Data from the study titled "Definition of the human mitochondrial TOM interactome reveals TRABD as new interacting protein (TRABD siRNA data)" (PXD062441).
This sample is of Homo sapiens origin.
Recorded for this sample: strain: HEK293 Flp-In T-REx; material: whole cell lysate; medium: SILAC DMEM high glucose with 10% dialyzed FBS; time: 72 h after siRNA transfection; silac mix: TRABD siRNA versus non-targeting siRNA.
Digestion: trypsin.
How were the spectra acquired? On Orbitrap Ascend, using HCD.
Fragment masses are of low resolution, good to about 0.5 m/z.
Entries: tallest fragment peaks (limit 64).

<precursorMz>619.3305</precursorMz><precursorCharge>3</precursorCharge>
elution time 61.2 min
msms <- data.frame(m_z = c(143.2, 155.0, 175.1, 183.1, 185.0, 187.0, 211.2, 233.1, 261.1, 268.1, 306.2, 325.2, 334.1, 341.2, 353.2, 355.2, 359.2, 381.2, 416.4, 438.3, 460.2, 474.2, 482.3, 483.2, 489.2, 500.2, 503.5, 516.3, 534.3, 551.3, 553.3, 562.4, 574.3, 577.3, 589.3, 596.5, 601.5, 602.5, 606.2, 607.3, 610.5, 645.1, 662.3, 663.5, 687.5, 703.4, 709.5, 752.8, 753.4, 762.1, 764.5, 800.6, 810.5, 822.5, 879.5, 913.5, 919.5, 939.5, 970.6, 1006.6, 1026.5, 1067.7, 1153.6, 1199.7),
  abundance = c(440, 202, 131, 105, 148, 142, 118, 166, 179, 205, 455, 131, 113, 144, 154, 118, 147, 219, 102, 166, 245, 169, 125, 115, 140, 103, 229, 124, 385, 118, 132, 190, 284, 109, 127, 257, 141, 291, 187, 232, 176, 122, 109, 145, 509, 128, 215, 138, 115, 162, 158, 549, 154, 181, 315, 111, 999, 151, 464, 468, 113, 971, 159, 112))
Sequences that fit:
- [Carbamidomethyl]-LYGPTNFSPIINHVAR	65%
Precursor neutral mass: 1854.970 Da
Fragment assignments: {"143.2": "a1", "175.1": "y1", "306.2": "a2", "334.1": "b2", "355.2": "y6 2+", "482.3": "y4", "574.3": "b10 2+", "577.3": "y10 2+", "589.3": "b5", "596.5": "y5", "703.4": "b6", "709.5": "y6", "762.1": "y14 2+", "822.5": "y7", "919.5": "y8", "1006.6": "y9", "1153.6": "y10"}